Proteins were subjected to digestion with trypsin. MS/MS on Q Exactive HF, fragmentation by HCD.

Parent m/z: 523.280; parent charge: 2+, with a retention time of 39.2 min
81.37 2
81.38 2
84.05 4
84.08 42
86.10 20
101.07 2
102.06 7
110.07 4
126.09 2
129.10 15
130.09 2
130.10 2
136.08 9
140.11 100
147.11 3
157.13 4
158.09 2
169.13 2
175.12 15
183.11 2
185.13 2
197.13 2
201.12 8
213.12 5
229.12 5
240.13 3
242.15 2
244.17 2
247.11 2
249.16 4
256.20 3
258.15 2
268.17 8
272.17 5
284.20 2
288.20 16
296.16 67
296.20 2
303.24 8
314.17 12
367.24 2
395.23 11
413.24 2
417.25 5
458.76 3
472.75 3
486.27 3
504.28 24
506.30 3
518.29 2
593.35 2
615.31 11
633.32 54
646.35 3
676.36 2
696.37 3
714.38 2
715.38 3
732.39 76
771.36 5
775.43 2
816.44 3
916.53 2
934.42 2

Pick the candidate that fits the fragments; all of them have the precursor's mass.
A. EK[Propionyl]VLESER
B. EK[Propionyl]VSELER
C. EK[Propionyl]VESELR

It's C: EK[Propionyl]VESELR. b and y ions with a match: 6 for A, 7 for B and 9 for C.

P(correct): 90%
Fragment assignments: 732.39 [y6] | 296.16 [b2-18] | 633.32 [y5] | 504.28 [y4] | 86.10 [L/I immonium] | 288.20 [y2] | 175.12 [y1] | 314.17 [b2] | 395.23 [b3-18] | 615.31 [y5-18] | 201.12 [internal VE-28] | 102.06 [a1] | 229.12 [internal VE] | 417.25 [y3] | 84.05 [E-18 immonium] | 256.20 [internal K[Propionyl]V-28] | 486.27 [y4-18] | 458.76 [y7^2] | 413.24 [b3] | 158.09 [y1-17] | 714.38 [y6-18] | 284.20 [internal K[Propionyl]V]